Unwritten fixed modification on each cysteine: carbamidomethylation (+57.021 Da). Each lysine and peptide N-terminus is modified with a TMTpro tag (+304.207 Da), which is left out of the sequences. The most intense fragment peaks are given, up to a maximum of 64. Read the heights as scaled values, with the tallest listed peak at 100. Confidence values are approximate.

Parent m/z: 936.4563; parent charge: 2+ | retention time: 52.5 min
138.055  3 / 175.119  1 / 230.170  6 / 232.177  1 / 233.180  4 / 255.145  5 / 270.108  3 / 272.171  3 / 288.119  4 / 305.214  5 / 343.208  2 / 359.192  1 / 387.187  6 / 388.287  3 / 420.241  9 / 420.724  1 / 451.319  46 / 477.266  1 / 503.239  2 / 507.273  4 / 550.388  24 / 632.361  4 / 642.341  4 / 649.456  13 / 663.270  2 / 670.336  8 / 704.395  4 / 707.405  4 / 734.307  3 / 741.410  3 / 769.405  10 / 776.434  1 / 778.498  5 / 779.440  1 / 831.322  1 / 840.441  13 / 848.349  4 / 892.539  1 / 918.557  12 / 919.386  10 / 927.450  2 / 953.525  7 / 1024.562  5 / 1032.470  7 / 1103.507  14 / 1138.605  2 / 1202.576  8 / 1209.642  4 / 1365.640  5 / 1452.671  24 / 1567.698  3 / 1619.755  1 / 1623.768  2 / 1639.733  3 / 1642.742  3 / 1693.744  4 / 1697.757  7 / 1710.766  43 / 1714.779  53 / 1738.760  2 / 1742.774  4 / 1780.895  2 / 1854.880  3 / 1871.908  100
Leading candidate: DSYVAIANACCAPR (prob. 99%)
PTMs: only the fixed ones | Molecular formula: C72[13C]7H127N21[15N]2O25S2 | Monoisotopic mass: 1870.8990 Da | Bonds covered: 13 of 13 | Protein match: Vesicular inhibitory amino acid transporter (Slc32a1, O35458) | Location: 184-197 | Protein's organism: Rattus norvegicus | Observed mass: 1870.898 Da
Fragment assignments: {"175.119": "y1", "255.145": "y2-NH3", "272.171": "y2", "305.214": "whole tag", "343.208": "y3", "420.241": "b1", "503.239": "y4", "507.273": "b2", "642.341": "a3", "663.270": "y5", "670.336": "b3", "734.307": "y6", "741.410": "a4", "769.405": "b4", "831.322": "y7-NH3", "840.441": "b5", "848.349": "y7", "919.386": "y8", "927.450": "parent-H2O 2+", "953.525": "b6", "1024.562": "b7", "1032.470": "y9", "1103.507": "y10", "1138.605": "b8", "1202.576": "y11", "1209.642": "b9", "1365.640": "y12", "1452.671": "y13", "1871.908": "parent"}

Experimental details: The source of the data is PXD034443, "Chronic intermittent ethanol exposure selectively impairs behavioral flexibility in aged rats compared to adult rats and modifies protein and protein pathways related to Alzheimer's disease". This sample is of Rattus norvegicus origin. Recorded for this sample: material: hippocampus; time: aged (70 weeks old at start); tmt mix: ethanol gavage and water gavage rats; fraction: 22. The sample was digested using trypsin. The spectra were recorded on Q Exactive HF.